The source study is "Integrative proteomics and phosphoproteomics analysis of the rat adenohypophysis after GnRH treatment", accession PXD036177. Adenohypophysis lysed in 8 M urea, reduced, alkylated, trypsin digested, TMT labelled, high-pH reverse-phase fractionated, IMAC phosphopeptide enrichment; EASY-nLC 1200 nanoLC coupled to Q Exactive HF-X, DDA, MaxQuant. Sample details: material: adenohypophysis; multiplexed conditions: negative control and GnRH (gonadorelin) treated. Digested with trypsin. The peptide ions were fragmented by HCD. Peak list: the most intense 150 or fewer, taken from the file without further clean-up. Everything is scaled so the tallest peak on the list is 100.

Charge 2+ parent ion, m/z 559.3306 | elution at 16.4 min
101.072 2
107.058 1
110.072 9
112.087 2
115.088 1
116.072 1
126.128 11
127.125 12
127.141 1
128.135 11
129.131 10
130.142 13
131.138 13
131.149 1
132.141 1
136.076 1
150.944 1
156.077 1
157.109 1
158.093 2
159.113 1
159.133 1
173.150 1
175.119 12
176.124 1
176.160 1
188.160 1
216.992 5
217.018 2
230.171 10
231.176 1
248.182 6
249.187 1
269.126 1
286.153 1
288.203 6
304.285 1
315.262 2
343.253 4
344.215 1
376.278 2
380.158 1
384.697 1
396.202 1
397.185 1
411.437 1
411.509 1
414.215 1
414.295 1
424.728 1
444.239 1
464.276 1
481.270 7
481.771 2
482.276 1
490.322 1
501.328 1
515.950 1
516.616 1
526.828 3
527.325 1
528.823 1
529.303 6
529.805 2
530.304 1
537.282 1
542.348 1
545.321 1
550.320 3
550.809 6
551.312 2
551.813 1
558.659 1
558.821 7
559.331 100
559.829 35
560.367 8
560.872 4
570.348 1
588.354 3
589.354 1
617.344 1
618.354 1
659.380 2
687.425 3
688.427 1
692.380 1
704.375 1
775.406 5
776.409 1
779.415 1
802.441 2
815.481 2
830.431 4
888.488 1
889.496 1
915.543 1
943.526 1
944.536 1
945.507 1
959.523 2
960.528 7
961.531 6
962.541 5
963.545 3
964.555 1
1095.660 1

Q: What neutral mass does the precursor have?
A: The expression (m/z − 1.00728) × 2 evaluates to 1116.647 Da.

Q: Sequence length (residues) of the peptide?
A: A total of 8 residues.

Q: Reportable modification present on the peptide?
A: Yes, the peptide has a TMT 6/10/11-plex tag on the N-terminus.

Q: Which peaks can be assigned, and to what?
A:
mz,ion
175.12,y1
617.34,y5
704.38,y6
775.41,y7
343.25,b1
414.30,b2
501.33,b3
588.35,b4
687.43,b5
815.48,b6
943.53,b7
157.11,y1-H2O
158.09,y1-NH3
286.15,y2-NH3
414.22,y3-NH3
570.35,b4-H2O
315.26,a1
915.54,a7
550.32,parent-H2O++
550.81,parent-NH3++
559.33,parent++
101.07,Imm-Q
112.09,Imm-R-NH3
230.17,intact tag
126.13,tag reporter
127.13,tag reporter
128.14,tag reporter
129.13,tag reporter
130.14,tag reporter
131.14,tag reporter
131.15,tag reporter
132.14,tag reporter iso1
176.12,y1 iso1
231.18,intact tag iso1
551.31,parent-NH3++ iso1
551.81,parent-NH3++ iso2
559.83,parent++ iso1
589.35,b4 iso1
688.43,b5 iso1
776.41,y7 iso1
944.54,b7 iso1

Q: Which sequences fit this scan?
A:
1. [+229.1629]-IASSVQQR, firm

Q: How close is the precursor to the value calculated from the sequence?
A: Since the calculated m/z is 559.3300, the error works out to +1.1 ppm.

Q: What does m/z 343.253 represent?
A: The peak at m/z 343.253 is assigned to b1, which represents the first residue (I), charge 1+.

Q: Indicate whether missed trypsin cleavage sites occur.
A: Missed cleavages: none.

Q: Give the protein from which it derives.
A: WD repeat-containing protein 89 (Wdr89, Q5FVP5), residues 364 to 371.